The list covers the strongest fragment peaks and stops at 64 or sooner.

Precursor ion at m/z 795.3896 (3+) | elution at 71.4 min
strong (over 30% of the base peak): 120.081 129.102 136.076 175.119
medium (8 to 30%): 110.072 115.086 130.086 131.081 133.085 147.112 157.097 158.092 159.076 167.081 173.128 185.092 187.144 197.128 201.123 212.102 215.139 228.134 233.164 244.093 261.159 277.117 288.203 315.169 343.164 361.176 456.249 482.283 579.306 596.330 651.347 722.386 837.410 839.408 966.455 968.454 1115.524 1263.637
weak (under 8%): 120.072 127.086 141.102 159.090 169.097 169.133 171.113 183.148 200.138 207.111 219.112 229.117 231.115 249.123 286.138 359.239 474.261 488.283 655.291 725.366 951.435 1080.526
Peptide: SAASNLFTEISPSLEDAYEALR [high, 90%]
Modifications: none
Cleavages seen: 9 of 21
Measured neutral mass: 2383.147 Da
Marked peaks: 120.081 F immonium; 175.119 y1; 136.076 Y immonium; 159.076 b2; 837.410 y7; 722.386 y6; 288.203 y2; 131.081 a2; 966.455 y8; 315.169 internal-SNL; 651.347 y5; 212.102 b3-H2O; 158.092 y1-NH3; 488.283 y4; 359.239 y3

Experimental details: Digestion protease: trypsin. Which fragmentation method? HCD.